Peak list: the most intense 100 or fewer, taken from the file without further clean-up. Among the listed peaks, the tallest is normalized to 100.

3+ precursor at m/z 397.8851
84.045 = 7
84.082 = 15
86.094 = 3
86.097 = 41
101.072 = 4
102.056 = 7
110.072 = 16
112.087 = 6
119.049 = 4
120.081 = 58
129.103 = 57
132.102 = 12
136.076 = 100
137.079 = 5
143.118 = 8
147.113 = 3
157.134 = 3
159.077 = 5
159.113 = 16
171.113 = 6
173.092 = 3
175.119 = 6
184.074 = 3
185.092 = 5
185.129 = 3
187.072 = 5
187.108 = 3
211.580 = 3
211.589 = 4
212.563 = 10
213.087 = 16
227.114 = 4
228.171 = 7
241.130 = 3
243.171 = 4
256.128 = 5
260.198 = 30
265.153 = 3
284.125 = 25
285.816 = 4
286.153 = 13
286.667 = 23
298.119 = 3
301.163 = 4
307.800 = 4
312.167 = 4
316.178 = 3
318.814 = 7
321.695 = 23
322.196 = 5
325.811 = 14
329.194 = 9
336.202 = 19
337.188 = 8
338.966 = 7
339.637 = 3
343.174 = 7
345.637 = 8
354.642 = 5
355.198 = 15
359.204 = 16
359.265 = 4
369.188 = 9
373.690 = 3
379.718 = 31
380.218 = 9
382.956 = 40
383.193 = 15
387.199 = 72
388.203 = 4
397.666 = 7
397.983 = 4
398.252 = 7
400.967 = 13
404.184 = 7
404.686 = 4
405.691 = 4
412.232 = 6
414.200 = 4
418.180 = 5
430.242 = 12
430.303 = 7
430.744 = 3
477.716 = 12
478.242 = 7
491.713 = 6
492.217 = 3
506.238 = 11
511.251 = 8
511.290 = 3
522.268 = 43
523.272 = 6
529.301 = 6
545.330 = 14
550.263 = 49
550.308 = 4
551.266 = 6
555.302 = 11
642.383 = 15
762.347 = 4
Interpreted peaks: Imm-E-18 = 84.045; Imm-K-17 = 84.082; Imm-L/I = 86.097; Imm-E = 102.056; Imm-R-17 = 112.087; y1 = 132.102; Imm-Y = 136.076; Imm-Y isotope = 137.079; y2-17 = 243.171; y2 = 260.198; PDA internal = 284.125; b2 = 286.153; y6^2 = 321.695; y6^2 isotope = 322.196; a3 = 359.204; y3 = 359.265; b3-18 = 369.188; PDAV internal = 383.193; b3 = 387.199; b3 isotope = 388.203; y4 = 430.303; PDAVK internal = 511.290; a4 = 522.268; a4 isotope = 523.272; y5 = 545.330; b4 = 550.263; b4 isotope = 551.266; y6 = 642.383; b6 = 762.347
Peptide: RETYPDAVKI (0.99)
Matched intensity: 47% | Bonds covered: 8 of 9 | Protein: Non-structural maintenance of chromosomes element 1 homolog (NSMCE1, Q8WV22) | Location: 181-190

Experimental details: Sample: Homo sapiens. The sample: strain: HAP1; material: cultured cells; extract: HLA class I immunopeptides (W6/32 immunoprecipitation). The peptides were measured without protease digestion. Peptides were fragmented with HCD and the spectra were recorded on Q Exactive HF.